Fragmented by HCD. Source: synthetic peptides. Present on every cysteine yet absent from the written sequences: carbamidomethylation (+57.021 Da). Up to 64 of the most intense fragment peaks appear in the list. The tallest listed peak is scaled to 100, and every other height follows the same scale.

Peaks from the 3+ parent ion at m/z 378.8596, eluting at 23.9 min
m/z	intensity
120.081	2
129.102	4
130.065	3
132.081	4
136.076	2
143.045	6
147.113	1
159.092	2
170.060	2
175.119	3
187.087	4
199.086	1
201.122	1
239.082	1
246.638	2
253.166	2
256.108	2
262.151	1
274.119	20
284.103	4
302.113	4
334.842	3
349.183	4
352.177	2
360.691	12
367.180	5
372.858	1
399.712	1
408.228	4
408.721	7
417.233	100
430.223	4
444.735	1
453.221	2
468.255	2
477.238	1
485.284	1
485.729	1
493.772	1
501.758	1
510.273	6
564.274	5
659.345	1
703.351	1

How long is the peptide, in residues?
Its length is 9 residues.

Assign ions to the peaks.
y7^2+ = 417.233, a2 = 274.119, y6^2+ = 360.691, y7-NH3^2+ = 408.721, y8^2+ = 510.273, y5 = 564.274, b2 = 302.113, y3 = 349.183, y7-H2O^2+ = 408.228, b2-H2O = 284.103, y1 = 175.119, y6-NH3^2+ = 352.177, imm W = 159.092, y8-NH3^2+ = 501.758, y2 = 262.151, y6-NH3 = 703.351, y4 = 477.238, int. LRSQ = 485.284, parent-H2O^3+ = 372.858

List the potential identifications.
DWLRSQSSR
ID confidence: secure

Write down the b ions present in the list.
b2.